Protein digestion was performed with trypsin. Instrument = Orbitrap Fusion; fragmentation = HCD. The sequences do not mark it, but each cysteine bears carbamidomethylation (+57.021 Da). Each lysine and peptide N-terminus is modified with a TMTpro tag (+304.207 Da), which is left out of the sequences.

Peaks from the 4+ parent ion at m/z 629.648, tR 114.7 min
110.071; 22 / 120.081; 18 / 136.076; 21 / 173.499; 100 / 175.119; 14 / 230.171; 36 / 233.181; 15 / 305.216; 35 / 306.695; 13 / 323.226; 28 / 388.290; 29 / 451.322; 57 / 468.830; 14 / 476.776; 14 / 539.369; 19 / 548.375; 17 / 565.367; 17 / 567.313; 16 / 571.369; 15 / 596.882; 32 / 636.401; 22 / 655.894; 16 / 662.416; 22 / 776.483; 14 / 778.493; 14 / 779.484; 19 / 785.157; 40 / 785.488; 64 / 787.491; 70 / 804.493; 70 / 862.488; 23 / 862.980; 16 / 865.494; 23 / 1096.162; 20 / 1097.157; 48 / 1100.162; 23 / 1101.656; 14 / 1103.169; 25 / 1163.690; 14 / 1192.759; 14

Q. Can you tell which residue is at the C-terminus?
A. It is lysine (K).

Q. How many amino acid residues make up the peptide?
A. 12 amino acid residues.

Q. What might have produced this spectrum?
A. KNILDSKPAANK (confidence 99%)

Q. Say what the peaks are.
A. {"whole tag": 305.22, "y1": 451.32, "b4²⁺": 539.37, "y2": 565.37, "b7³⁺": 571.37, "b5²⁺": 596.88, "y3": 636.40, "y7²⁺": 662.42, "y5": 804.49, "b5": 1192.76}

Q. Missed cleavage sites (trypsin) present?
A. Number missed: 1, directly after K1.